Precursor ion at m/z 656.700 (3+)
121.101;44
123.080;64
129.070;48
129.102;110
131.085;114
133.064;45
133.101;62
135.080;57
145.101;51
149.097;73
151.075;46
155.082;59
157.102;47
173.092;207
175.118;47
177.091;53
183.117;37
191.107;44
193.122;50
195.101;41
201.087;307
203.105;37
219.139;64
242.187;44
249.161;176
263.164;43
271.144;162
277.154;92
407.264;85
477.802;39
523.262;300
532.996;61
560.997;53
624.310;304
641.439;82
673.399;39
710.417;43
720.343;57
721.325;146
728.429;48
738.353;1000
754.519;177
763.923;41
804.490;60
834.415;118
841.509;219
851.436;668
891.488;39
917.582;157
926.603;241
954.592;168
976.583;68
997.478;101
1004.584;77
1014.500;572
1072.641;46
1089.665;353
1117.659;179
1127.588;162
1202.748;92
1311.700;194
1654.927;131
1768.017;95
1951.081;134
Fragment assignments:
y6	738.353
y7	851.436
y8	1014.500
a10	1089.665
b2	201.087
y5	624.310
y4	523.262
a9	926.603
b8	841.509
a2	173.092
y11	1311.700
b10	1117.659
internal LY-CO	249.161
b9	954.592
y9	1127.588
y6-NH3	721.325
y14	1654.927
y7-NH3	834.415
y8-NH3	997.478
y15	1768.017
internal LY	277.154
y6-H2O	720.343
b7	728.429
y1	175.118
internal LK	242.187
b7-H2O	710.417
y13++	763.923
b9++	477.802
Best hit: AELKSKAILYLNTGYQR (99%)
Mods: none | Theoretical neutral mass: 1967.0840 Da | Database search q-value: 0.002 | Measured neutral mass: 1967.078 Da

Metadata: This one is from Homo sapiens. The peptides under study were measured in the absence of a protease digestion step.